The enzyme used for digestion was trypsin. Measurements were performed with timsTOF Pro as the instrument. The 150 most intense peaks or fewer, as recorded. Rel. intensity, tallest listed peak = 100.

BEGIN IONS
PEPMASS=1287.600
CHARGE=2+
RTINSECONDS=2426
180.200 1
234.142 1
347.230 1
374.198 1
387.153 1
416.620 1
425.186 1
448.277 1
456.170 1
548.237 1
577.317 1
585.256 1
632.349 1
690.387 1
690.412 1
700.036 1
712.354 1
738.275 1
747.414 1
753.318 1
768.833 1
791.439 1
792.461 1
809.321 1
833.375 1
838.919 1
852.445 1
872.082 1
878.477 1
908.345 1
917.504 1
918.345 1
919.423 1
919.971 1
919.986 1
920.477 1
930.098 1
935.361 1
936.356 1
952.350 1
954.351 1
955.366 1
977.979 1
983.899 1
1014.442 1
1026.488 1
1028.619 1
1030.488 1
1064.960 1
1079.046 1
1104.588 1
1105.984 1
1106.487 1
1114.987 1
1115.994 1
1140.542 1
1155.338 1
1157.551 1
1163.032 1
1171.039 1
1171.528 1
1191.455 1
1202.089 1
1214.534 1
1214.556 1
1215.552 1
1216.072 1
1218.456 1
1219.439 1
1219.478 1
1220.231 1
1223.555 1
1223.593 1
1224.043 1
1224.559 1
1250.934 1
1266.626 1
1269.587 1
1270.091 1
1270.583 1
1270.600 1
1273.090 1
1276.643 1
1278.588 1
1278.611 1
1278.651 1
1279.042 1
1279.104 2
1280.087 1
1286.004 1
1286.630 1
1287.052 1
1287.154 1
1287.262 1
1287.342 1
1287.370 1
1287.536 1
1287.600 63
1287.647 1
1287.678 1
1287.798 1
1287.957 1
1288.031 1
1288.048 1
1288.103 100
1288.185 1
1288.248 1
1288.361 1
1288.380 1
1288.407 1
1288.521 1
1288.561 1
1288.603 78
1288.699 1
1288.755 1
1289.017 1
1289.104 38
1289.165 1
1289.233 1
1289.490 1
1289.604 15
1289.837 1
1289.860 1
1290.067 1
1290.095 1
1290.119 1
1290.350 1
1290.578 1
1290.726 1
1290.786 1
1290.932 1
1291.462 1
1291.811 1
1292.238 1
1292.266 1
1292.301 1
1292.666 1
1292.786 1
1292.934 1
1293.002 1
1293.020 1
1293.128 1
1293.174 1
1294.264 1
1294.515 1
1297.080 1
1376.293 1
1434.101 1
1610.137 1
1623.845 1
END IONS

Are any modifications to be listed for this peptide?
No.

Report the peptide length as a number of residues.
Length: 23 residues.

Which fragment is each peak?
* 234.142 = y2
* 347.230 = y3
* 448.277 = y4
* 577.317 = y5
* 690.412 = y6
* 791.439 = y7
* 878.477 = y8
* 747.414 = y13++
* 919.971 = y16++
* 1223.555 = y21++
* 387.153 = b4
* 952.350 = b9
* 1218.456 = b11
* 1171.039 = b21++
* 1214.556 = b22++
* 456.170 = b5-H2O
* 1105.984 = b20-NH3++
* 1278.588 = precursor-H2O++
* 1279.104 = precursor-NH3++
* 1287.600 = precursor++
* 920.477 = y16++ iso1
* 1106.487 = b20-NH3++ iso1

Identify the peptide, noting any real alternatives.
GAEESFDTDEHPRPQSTIETLSK
Confidence in the match: 0.99

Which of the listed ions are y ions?
y2, y3, y4, y5, y6, y7, y8, y13, y16 and y21.

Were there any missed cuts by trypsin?
No missed sites.

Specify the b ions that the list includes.
b4, b9, b11, b21 and b22.

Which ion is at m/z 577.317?
The ion y5 gives the peak at m/z 577.317; it corresponds to the last 5 residues (ETLSK), charge 1+.